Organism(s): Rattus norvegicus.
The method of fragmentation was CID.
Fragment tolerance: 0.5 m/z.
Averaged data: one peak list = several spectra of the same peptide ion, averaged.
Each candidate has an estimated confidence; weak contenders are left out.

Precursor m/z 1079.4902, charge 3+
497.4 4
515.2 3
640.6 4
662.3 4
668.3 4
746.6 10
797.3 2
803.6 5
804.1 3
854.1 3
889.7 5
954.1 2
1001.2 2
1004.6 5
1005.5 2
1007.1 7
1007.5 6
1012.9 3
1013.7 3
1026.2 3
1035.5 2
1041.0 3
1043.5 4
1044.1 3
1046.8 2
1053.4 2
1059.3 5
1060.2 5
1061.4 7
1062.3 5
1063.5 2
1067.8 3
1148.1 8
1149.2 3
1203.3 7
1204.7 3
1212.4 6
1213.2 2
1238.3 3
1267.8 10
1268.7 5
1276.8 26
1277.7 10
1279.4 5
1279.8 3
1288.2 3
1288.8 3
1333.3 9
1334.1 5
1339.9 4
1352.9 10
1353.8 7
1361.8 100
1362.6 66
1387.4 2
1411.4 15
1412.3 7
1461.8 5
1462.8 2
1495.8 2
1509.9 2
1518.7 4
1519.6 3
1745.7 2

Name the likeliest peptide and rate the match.
VTNTVGIEQTGETEATNPDGSKSEEPDSDTK
Estimated probability: 99%

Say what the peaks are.
662.3 -> y6 | 1279.4 -> y12 | 746.6 -> y14++ | 1004.6 -> y19++ | 1148.1 -> y22++ | 1276.8 -> y24++ | 1333.3 -> y25++ | 1361.8 -> y26++ | 1411.4 -> y27++ | 1461.8 -> y28++ | 1518.7 -> y29++ | 515.2 -> b5 | 1043.5 -> b10 | 1745.7 -> b17 | 1288.2 -> b25++ | 668.3 -> b7-NH3 | 1267.8 -> y24-H2O++ or y24-NH3++ | 1352.9 -> y26-H2O++ or y26-NH3++

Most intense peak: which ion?
m/z 1361.8 represents y26++, namely the last 26 residues (GIEQTGETEATNPDGSKSEEPDSDTK), charge 2+.

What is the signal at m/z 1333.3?
m/z 1333.3 = y25++; the last 25 residues (IEQTGETEATNPDGSKSEEPDSDTK), charge 2+.